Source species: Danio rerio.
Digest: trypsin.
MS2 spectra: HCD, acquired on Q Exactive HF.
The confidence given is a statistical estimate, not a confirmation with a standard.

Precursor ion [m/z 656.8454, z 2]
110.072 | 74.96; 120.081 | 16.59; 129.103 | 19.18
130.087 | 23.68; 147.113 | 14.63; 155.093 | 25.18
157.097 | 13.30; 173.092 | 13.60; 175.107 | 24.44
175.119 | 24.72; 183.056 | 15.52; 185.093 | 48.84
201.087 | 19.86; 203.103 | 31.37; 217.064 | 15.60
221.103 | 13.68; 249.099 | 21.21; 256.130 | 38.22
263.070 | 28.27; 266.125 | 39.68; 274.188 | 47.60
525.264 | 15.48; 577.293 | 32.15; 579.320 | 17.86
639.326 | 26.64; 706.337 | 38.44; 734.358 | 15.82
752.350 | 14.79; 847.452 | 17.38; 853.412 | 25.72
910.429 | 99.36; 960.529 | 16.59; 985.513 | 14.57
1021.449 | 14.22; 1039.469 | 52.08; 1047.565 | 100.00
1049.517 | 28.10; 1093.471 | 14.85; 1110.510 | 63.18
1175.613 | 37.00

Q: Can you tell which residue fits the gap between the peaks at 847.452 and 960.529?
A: Gap 113.077: leucine or isoleucine (L/I), residue mass 113.084.

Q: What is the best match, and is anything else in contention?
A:
1) HQSLLC[Carbamidomethyl]SQIAR | 0.99

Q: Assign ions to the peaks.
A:
110.072	imm H
175.119	y1
249.099	b2-NH3
266.125	b2
525.264	b9-H2O++
579.320	b5
734.358	y6
847.452	y7
960.529	y8
1047.565	y9
1049.517	b9-H2O
1175.613	y10

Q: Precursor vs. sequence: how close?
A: The calculated m/z is 656.8432, so the error is +3.4 ppm.

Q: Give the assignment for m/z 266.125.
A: mz=266.125; ion=b2; description=the first 2 residues (HQ), charge 1+